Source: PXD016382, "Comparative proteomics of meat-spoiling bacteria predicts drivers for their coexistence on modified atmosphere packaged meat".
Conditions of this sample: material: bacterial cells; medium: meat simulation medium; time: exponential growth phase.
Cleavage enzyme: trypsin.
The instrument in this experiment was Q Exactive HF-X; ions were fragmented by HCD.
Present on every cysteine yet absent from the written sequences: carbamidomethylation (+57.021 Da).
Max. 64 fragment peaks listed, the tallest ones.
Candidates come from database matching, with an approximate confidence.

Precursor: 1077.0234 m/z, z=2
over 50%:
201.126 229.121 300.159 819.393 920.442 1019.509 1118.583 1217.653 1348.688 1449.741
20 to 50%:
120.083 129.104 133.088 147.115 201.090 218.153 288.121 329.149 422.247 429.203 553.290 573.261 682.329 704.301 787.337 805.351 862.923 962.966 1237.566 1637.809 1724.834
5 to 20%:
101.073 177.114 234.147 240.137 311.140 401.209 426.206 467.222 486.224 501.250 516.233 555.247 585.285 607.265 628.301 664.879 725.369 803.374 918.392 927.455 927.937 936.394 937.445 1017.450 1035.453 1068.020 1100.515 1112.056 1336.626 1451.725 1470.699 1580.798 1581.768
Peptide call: DLAESGMTMVVVTHEMGFAK
Chance of being right: 0.99
Formula: C92H149N23O30S3 | Theoretical neutral mass: 2152.0003 Da | Precursor mass error: +14.8 ppm | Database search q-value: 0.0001 | Measured neutral mass: 2152.032 Da | Order taken from the database: D1-L2, G17-F18
What each peak is: {"120.083": "Imm-F", "129.104": "y1-18", "147.115": "y1", "201.090": "int. AE", "201.126": "a2", "218.153": "y2", "229.121": "b2", "288.121": "int. AES", "300.159": "b3", "401.209": "a4", "422.247": "y4", "429.203": "b4", "516.233": "b5", "553.290": "y5", "555.247": "b6-18", "573.261": "b6", "682.329": "y6", "704.301": "b7", "725.369": "y13^2", "787.337": "b8-18", "805.351": "b8", "819.393": "y7", "862.923": "y16^2", "918.392": "b9-18", "920.442": "y8", "927.455": "y17^2", "936.394": "b9", "962.966": "y18^2", "1017.450": "b10-18", "1019.509": "y9", "1035.453": "b10", "1068.020": "precursor-18^2", "1118.583": "y10", "1217.653": "y11", "1348.688": "y12", "1449.741": "y13", "1580.798": "y14", "1637.809": "y15", "1724.834": "y16"}